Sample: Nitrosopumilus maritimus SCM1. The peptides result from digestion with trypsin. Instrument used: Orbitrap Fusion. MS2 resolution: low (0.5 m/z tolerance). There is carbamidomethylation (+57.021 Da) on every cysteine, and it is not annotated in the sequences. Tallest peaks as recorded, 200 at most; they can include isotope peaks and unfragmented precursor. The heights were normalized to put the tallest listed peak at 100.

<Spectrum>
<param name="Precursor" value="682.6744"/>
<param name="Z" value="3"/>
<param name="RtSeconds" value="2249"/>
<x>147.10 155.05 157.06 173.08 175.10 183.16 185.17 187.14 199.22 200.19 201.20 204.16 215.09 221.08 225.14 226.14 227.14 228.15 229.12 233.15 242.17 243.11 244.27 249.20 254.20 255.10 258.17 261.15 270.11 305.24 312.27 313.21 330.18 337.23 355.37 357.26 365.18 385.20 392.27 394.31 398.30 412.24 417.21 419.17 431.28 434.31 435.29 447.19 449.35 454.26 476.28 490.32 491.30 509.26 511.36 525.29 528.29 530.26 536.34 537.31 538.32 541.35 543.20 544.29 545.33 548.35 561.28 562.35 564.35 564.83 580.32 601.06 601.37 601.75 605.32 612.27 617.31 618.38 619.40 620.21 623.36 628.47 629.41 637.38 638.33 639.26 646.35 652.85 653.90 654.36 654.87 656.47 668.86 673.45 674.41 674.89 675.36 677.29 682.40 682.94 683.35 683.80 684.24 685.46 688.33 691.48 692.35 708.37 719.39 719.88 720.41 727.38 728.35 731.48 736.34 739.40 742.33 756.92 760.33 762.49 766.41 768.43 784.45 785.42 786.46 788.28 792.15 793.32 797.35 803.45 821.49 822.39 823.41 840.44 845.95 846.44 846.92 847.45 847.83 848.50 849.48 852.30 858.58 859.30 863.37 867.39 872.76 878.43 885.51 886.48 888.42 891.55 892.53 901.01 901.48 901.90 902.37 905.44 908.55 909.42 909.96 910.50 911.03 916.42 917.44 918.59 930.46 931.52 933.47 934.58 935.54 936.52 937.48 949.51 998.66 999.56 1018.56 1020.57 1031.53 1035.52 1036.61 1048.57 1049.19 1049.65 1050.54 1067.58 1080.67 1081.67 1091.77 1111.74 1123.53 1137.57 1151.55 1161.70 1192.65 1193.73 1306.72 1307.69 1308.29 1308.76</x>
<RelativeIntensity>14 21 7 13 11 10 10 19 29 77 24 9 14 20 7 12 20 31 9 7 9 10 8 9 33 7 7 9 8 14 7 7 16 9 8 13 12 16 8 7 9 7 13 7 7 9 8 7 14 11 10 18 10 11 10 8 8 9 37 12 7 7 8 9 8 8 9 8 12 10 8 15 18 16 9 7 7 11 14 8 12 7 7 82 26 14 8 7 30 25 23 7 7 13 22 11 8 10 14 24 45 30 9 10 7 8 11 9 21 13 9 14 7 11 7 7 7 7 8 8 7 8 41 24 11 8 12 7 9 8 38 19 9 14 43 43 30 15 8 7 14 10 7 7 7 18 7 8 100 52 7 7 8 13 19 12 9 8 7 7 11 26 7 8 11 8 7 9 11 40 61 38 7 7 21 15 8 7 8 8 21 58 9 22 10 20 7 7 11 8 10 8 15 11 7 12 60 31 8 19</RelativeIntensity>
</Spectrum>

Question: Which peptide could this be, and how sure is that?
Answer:
#1 NIDSDKDFLITFTSGSTGK	secure, 99%

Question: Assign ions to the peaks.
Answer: 147.10: y1 | 187.14: y2-NH3 | 200.19: a2 | 204.16: y2 | 225.14: y5^2 | 228.15: b2 | 305.24: y3 | 337.23: b6^2 | 392.27: y4 | 412.24: b4-H2O | 431.28: y5-H2O | 449.35: y5 | 528.29: b5-NH3 | 536.34: y6 | 537.31: y6 iso1 | 619.40: y7-H2O | 637.38: y7 | 638.33: y7 iso1 | 673.45: b6 | 766.41: y8-H2O | 784.45: y8 | 785.42: y8 iso1 | 885.51: y9 | 886.48: y9 iso1 | 909.96: y17^2 | 917.44: b8-H2O | 918.59: b8-H2O iso1 | 935.54: b8 | 936.52: b8 iso1 | 998.66: y10 | 999.56: y10 iso1 | 1031.53: b9-NH3 | 1048.57: b9 | 1111.74: y11 | 1161.70: b10

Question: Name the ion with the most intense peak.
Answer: m/z 885.51 is assigned as y9, that is, the last 9 residues (TFTSGSTGK), charge 1+.